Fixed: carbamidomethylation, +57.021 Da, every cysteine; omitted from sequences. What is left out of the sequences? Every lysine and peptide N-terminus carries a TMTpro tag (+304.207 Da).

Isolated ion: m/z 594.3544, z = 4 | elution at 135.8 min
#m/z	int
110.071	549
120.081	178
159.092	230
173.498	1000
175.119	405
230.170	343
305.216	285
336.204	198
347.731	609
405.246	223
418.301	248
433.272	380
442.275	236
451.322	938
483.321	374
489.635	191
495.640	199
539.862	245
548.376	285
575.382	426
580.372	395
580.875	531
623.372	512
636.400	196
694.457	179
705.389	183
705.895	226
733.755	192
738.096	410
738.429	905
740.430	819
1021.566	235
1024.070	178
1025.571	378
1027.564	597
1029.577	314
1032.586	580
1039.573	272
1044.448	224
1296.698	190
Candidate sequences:
1) IKDIAWTEDSKR (99%)
Modifications: only the fixed ones
Calculated monoisotopic mass: 2373.3838 Da
Precursor mass error: +2.0 ppm
Matched intensity: 29%
Bond coverage: 8 of 11
Taxon: Mus musculus
Order not shown by the fragments: K2-D3, T7-E8, S10-K11
Fragment ions:
  159.092 imm(W)
  175.119 y1
  305.216 intact tag
  347.731 y3^2
  405.246 y4^2
  418.301 b1
  483.321 b3^2
  539.862 b4^2
  575.382 b5^2
  694.457 y3
  705.389 y9^2
  705.895 y9^2 13C
  1021.566 y6-18
  1039.573 y6
  1296.698 y8

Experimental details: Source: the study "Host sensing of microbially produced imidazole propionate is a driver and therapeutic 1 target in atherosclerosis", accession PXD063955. The sample under study is from Mus musculus. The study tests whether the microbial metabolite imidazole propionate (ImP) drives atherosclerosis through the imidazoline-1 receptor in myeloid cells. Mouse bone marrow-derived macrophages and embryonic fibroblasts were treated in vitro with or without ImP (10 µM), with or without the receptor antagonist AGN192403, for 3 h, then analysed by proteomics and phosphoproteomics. Proteolytic enzyme: trypsin. The fragmentation method was HCD, and the measurements were made on Orbitrap Fusion.